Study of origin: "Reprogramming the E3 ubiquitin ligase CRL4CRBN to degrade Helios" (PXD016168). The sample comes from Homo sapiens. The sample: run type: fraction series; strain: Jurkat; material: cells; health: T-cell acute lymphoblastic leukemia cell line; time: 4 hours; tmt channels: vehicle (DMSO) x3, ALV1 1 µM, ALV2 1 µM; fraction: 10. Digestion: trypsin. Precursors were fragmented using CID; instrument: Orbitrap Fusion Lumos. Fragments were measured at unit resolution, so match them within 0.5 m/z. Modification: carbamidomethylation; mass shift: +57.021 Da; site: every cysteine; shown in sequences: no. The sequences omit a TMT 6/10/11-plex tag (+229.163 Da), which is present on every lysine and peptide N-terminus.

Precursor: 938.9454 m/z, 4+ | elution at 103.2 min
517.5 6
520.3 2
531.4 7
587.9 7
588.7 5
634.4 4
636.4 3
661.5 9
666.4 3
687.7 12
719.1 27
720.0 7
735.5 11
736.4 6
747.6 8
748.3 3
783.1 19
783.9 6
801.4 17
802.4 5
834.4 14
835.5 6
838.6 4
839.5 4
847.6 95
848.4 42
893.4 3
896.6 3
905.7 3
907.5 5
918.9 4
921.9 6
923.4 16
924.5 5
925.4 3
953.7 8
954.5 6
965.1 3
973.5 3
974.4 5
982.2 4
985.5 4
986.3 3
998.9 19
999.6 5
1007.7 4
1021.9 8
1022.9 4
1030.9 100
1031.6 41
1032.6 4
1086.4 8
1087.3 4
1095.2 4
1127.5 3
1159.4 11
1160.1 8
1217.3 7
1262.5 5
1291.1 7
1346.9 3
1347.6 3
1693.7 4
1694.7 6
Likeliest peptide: CCNHPYLFDGAEPGPPYTTDM(+15.99)HLVTNSGK
Confidence: very strong, 99%
Lower-ranked matches: none
Formula: C158[13C]8H248N40[15N]2O51S3; Calculated monoisotopic mass: 3751.7475 Da; Precursor error: +1.3 ppm; Matched intensity: 55%; Backbone bonds with an ion: 13 of 28; Taxon: Homo sapiens; Residues whose order the peaks leave open: C1-H4, P5-Y6, G10-A11, P15-L23, S27-K29
Annotation:
| m/z | ion |
|---|---|
| 520.3 | y3 |
| 531.4 | b6++ |
| 587.9 | b7++ |
| 634.4 | y4 |
| 661.5 | b8++ |
| 687.7 | y17+++ |
| 719.1 | b9++ |
| 735.5 | y5 |
| 736.4 | y5 isotope |
| 783.1 | b11++ |
| 801.4 | b4 |
| 802.4 | b4 isotope |
| 834.4 | y6 |
| 835.5 | y6 isotope |
| 847.6 | b12++ |
| 953.7 | y15++ |
| 982.2 | y16++ |
| 1030.9 | y17++ or y26+++ |
| 1095.2 | y18++ |
| 1159.4 | y20++ |
| 1693.7 | b12 |